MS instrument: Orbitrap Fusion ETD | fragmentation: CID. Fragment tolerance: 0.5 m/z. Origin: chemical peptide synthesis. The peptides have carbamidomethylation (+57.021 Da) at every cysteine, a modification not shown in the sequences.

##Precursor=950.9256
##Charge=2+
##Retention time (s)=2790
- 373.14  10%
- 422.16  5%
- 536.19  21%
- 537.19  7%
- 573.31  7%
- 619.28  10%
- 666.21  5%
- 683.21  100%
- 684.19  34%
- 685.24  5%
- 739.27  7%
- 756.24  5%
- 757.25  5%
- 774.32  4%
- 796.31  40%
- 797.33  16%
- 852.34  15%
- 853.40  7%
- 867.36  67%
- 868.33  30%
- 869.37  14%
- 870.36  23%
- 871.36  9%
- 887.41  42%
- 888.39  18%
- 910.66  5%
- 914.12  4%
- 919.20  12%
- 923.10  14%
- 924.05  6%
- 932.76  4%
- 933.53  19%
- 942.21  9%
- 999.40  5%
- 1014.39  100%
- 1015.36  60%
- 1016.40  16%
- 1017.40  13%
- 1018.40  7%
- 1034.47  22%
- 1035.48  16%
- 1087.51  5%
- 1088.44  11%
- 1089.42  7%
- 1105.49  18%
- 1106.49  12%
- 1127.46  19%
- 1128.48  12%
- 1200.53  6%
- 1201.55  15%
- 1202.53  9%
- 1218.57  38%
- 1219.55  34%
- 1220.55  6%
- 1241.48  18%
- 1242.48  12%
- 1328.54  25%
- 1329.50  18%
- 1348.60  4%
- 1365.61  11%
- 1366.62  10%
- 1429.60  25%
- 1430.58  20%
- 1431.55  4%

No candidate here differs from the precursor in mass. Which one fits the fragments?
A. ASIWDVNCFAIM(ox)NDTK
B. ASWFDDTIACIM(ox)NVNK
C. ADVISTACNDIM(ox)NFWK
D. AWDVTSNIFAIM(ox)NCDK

Option D, AWDVTSNIFAIM(ox)NCDK.

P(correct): 90%
Ions assigned:
422.16: y3
536.19: y4
683.21: y5
796.31: y6
867.36: y7
1014.39: y8
1127.46: y9
1241.48: y10
1328.54: y11
1429.60: y12
373.14: b3
573.31: b5
774.32: b7
887.41: b8
1034.47: b9
1105.49: b10
1218.57: b11
1365.61: b12
666.21: y5-NH3
756.24: b7-H2O
757.25: b7-NH3
870.36: b8-NH3
1087.51: b10-H2O
1088.44: b10-NH3
1200.53: b11-H2O
1201.55: b11-NH3
1348.60: b12-NH3
942.21: precursor-H2O++
537.19: y4 isotope
684.19: y5 isotope
797.33: y6 isotope
868.33: y7 isotope
871.36: b8-NH3 isotope
888.39: b8 isotope
1015.36: y8 isotope
1035.48: b9 isotope
1089.42: b10-NH3 isotope
1106.49: b10 isotope
1128.48: y9 isotope
1202.53: b11-NH3 isotope
1219.55: b11 isotope
1242.48: y10 isotope
1329.50: y11 isotope
1366.62: b12 isotope
1430.58: y12 isotope